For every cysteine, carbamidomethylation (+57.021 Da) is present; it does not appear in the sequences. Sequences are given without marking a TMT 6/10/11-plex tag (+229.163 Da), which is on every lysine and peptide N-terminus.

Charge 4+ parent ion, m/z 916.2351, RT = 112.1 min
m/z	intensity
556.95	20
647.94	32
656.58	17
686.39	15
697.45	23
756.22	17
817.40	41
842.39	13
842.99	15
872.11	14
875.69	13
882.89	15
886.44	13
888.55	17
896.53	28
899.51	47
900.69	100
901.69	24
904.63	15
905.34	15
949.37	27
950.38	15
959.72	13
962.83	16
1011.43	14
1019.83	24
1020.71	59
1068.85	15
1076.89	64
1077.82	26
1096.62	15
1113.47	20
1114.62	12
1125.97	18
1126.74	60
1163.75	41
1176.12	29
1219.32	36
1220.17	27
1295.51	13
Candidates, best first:
* M[+15.9949]PCAEDYLSVVLNQLCVLHE[+14.0157]KTPVSDR	0.15
* M[+15.9949]PCAEDYLSVVLNQLCVLHEKTPVSD[+14.0157]R	0.15
Precursor neutral mass: 3660.911 Da
Peak identities for the leading candidate:
- y21+++, 905.34
- b6, 949.37
- b6 iso1, 950.38
- y16++, 1076.89
- b26+++, 1163.75
- b18++ or y18++, 1176.12
- y19++, 1219.32

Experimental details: The sample under study is from Homo sapiens. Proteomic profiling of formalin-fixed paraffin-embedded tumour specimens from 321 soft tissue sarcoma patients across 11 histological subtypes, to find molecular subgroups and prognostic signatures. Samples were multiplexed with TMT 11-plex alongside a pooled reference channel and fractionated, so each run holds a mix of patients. Recorded for this sample: material: formalin-fixed paraffin-embedded tumour tissue; clinical group: soft tissue sarcoma; mixed: 10 sarcoma patient samples plus pooled reference; fraction: high-pH fraction 05. Enzyme: trypsin. Fragmentation: CID; instrument: Orbitrap Fusion Lumos. Fragment masses are of low resolution, good to about 0.5 m/z.